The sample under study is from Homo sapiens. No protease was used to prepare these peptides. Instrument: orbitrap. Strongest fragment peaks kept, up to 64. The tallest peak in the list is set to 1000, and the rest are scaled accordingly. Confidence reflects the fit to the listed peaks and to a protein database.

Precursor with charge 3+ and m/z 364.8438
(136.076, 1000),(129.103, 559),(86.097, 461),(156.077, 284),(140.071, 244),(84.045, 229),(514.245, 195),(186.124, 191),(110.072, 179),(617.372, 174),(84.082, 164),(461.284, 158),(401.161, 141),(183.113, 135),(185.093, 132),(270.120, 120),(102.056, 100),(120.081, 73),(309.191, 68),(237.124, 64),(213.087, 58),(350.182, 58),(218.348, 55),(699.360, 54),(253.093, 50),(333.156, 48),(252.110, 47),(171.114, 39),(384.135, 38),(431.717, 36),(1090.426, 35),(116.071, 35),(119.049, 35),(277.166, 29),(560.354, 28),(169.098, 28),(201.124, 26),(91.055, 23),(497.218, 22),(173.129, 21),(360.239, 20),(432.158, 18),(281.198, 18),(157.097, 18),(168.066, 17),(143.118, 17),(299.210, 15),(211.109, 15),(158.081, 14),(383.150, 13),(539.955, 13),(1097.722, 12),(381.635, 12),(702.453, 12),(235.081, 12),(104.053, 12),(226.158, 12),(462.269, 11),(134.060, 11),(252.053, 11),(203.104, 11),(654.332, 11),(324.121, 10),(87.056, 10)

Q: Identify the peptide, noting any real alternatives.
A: ETYGKIMNH
Confidence in the match: 99%
Could also be: n/a

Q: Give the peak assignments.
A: 156.077 y1; 270.120 y2; 401.161 y3; 514.245 y4; 699.360 y6; 350.182 y6 2+; 431.717 y7 2+; 252.110 y2-H2O; 253.093 y2-NH3; 383.150 y3-H2O; 384.135 y3-NH3; 497.218 y4-NH3; 213.087 b2-H2O; 102.056 a1; 203.104 a2; 186.124 internal GK; 299.210 internal GKI; 462.269 internal YGKI; 84.045 imm(E-H2O); 84.082 imm(K-NH3); 86.097 imm(L/I); 87.056 imm(N); 104.053 imm(M); 110.072 imm(H); 136.076 imm(Y)

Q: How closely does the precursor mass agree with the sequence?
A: Theoretical m/z = 364.8429, thus error = +2.4 ppm.

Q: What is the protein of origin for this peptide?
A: Serine/threonine-protein kinase MRCK alpha (CDC42BPA, Q5VT25), residues 289 to 297 (not unique: other genes encoding it, 2).